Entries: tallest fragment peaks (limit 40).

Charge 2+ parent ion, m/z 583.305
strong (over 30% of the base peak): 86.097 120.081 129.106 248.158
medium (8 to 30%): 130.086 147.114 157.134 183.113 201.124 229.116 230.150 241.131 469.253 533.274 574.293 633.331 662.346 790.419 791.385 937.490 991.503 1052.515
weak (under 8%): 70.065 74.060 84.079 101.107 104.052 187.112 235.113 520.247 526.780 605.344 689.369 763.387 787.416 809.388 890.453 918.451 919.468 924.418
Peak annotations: 147.114 -> y1 +K | 248.158 -> y2 +T | 533.274 -> y5 +PGM | 689.369 -> y6 +R | 790.419 -> y7 +T | 937.490 -> y8 +F | 469.253 -> y8^2 | 1052.515 -> y9 +D | 526.780 -> y9^2 | 229.116 -> b2 +LD | 633.331 -> b5 +FTR | 787.416 -> b7 +PG | 918.451 -> b8 +M | 130.086 -> y1-17 | 230.150 -> y2-18 | 919.468 -> y8-18 | 201.124 -> a2 | 605.344 -> a5 | 890.453 -> a8 | 574.293 -> precursor-18^2 | 520.247 -> int. DFTR | 70.065 -> imm P | 74.060 -> imm T | 84.079 -> imm K-17 | 86.097 -> imm L/I | 101.107 -> imm K | 104.052 -> imm M | 120.081 -> imm F
Candidates, best first:
1. LDFTRPGMTK (confident)
Modified residues: none
Monoisotopic mass: 1164.5961 Da
Share of listed intensity explained: 77%
Cleavages seen: 8 of 9
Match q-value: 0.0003
Protein: Protein app1-like (LOC113219250, A0A7M7MU02)
Organism: Apis mellifera

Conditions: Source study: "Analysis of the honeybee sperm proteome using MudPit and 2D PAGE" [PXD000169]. The biological material was derived from Apis mellifera. Conditions of this sample: material: sperm; time: adult male, 2-3 weeks after emergence; method: MudPIT, strong cation exchange then C18, Agilent QTOF. Enzyme: trypsin.